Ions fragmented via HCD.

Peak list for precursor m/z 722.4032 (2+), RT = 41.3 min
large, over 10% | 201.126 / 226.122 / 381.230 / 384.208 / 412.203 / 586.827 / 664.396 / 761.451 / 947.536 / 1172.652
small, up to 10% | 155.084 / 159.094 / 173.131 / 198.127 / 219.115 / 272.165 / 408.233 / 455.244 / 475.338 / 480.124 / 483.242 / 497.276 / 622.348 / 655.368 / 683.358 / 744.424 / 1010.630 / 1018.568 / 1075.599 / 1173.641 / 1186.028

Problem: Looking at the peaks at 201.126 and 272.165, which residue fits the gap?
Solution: Subtraction gives 71.039, which matches the residue mass of alanine (A) (71.037).

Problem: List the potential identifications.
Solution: SLAPGAWPPAHALR
Confidence in the match: high, 99%

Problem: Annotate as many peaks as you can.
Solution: 155.084 (int(PG)), 159.094 (immonium W), 173.131 (a2), 201.126 (b2), 226.122 (int(APG)), 272.165 (b3), 381.230 (y7++), 408.233 (b5-H2O), 412.203 (int(PGAW)), 497.276 (b6), 586.827 (y11++), 622.348 (y12++), 655.368 (a7), 664.396 (y6), 683.358 (b7), 744.424 (y7-NH3), 761.451 (y7), 947.536 (y8), 1018.568 (y9), 1075.599 (y10), 1172.652 (y11)

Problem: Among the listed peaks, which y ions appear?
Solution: y6, y7, y8, y9, y10, y11 and y12.

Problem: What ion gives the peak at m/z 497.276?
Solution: The signal at m/z 497.276 is annotated b6: the first 6 residues (SLAPGA), charge 1+.

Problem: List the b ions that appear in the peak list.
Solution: b2, b3, b6 and b7.